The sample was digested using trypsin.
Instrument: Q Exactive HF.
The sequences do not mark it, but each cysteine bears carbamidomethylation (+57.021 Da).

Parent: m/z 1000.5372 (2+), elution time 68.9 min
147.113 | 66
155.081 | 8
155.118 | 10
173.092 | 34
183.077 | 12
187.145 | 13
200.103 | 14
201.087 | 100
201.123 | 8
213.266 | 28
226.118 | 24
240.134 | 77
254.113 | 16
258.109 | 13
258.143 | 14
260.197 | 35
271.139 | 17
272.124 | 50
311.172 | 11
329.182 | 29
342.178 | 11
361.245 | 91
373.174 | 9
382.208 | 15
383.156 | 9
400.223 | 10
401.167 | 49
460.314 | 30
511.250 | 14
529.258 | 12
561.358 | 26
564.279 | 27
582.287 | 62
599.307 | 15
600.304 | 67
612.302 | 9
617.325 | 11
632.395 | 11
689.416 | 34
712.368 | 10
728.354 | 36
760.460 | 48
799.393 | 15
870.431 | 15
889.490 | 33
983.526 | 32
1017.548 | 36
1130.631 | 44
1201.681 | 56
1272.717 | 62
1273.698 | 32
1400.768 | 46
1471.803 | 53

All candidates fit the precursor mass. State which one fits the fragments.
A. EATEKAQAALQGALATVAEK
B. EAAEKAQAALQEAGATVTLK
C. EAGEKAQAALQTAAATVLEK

Final answer: B, EAAEKAQAALQEAGATVTLK. Matched b and y fragment ions: 2 for A, 24 for B and 3 for C.

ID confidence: very strong, 99%
Annotation: y_1 (147.113), y_2 (260.197), y_3 (361.245), y_4 (460.314), y_5 (561.358), y_6 (632.395), y_7 (689.416), y_8 (760.460), y_9 (889.490), y_10 (1017.548), y_11 (1130.631), y_12 (1201.681), y_13 (1272.717), y_14 (1400.768), y_15 (1471.803), b_2 (201.087), b_3 (272.124), b_4 (401.167), b_5 (529.258), b_6 (600.304), b_7 (728.354), b_8 (799.393), b_9 (870.431), b_10 (983.526), b_2-H2O (183.077), b_3-H2O (254.113), b_4-H2O (383.156), b_5-H2O (511.250), b_6-H2O (582.287), b_12-NH3++ (612.302), a_2 (173.092), a_4 (373.174), int. AQ (200.103), int. TV (201.123), int. EK-H2O (240.134), int. QE (258.109), int. EK (258.143), int. AQA (271.139), int. AEK-H2O (311.172), int. AEK (329.182), int. AQAA (342.178)